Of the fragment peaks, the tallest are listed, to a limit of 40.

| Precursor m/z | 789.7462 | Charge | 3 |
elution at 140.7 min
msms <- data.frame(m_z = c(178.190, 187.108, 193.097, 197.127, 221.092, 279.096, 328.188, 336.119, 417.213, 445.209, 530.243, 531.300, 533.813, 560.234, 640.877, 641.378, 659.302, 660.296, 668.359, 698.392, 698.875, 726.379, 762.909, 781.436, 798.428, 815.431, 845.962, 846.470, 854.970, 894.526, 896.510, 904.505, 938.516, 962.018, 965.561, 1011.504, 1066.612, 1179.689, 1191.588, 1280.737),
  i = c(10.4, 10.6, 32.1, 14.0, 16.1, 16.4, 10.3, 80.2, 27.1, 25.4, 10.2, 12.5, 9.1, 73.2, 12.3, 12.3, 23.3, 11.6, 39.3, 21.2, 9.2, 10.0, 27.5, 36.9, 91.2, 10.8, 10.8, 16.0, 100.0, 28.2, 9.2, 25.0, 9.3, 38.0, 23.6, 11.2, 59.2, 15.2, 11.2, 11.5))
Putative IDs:
  (pyro)-QIGYDVLAEDTITALLHNNRK | 99%
Mods: cyclisation to pyroglutamate on the N-terminus
Monoisotopic mass: 2366.2230 Da
Error: -2.6 ppm
Share of listed intensity explained: 89%
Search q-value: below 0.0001
Neutral mass: 2366.217 Da
Order not fixed by the main ion series: Q1-Y4, N18-K21
Peaks accounted for: 531.300 [y4] | 668.359 [y5] | 781.436 [y6] | 894.526 [y7] | 965.561 [y8] | 1066.612 [y9] | 533.813 [y9^2+] | 1179.689 [y10] | 1280.737 [y11] | 640.877 [y11^2+] | 698.392 [y12^2+] | 762.909 [y13^2+] | 798.428 [y14^2+] | 854.970 [y15^2+] | 904.505 [y16^2+] | 962.018 [y17^2+] | 445.209 [b4] | 560.234 [b5] | 659.302 [b6] | 845.962 [y15-H2O^2+] | 197.127 [a2] | 417.213 [a4] | 193.097 [internal GY-CO] | 221.092 [internal GY] | 279.096 [internal YD] | 328.188 [internal DVL] | 336.119 [internal GYD] | 641.378 [y11^2+ isotope] | 846.470 [y15-H2O^2+ isotope]

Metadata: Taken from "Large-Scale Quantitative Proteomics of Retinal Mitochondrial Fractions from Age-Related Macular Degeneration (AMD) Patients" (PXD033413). The sample material stems from Homo sapiens. Conditions of this sample: material: retinal pigment epithelium, organelle-enriched fraction; clinical group: early AMD (Minnesota Grading System stage 2). The peptides result from digestion with trypsin. The measurements were made on Orbitrap Fusion Lumos.